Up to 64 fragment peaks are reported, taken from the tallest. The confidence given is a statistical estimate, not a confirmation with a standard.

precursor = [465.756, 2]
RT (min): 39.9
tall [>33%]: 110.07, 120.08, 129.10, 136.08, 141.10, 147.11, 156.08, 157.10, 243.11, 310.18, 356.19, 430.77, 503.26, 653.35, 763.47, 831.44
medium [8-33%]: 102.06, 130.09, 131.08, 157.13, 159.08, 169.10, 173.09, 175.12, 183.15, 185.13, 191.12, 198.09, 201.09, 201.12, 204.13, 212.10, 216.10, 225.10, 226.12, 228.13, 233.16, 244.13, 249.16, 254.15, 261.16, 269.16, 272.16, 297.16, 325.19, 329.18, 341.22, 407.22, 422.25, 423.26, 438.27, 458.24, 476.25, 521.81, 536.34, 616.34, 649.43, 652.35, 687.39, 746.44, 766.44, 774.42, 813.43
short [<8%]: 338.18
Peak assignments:
* 156.08 = y1
* 243.11 = y2
* 356.19 = y3
* 503.26 = y4
* 616.34 = y5
* 687.39 = y6
* 774.42 = y7
* 831.44 = y8
* 157.10 = b2
* 244.13 = b3
* 225.10 = y2-H2O
* 338.18 = y3-H2O
* 813.43 = y8-H2O
* 407.22 = y8-H2O²⁺
* 226.12 = b3-H2O
* 297.16 = b4-H2O
* 129.10 = a2
* 131.08 = int. SA-CO
* 157.13 = int. AL-CO
* 159.08 = int. SA
* 185.13 = int. AL
* 198.09 = int. GSA-H2O
* 201.12 = int. LS
* 216.10 = int. GSA
* 233.16 = int. LF-CO
* 254.15 = int. SAL-H2O
* 261.16 = int. LF
* 272.16 = int. SAL
* 329.18 = int. GSAL
* 110.07 = imm. H
* 120.08 = imm. F
Match: VGSALFLSH
Probability correct: 0.99
Modified residues: none; Chemical formula: C43H67N11O12; Calculated monoisotopic mass: 929.4971 Da; Share of listed intensity explained: 55%; Protein: Kallistatin (SERPINA4, P29622); Species: Homo sapiens; Precursor neutral mass: 929.497 Da; Order taken from the database: none

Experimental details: Organisms in this study: Homo sapiens and Mycobacterium tuberculosis H37Rv. Conditions of this sample: material: exhaled breath condensate; extract: total protein, trypsin digest. Proteins were cut into peptides with trypsin. For these measurements the instrument was Q Exactive HF-X.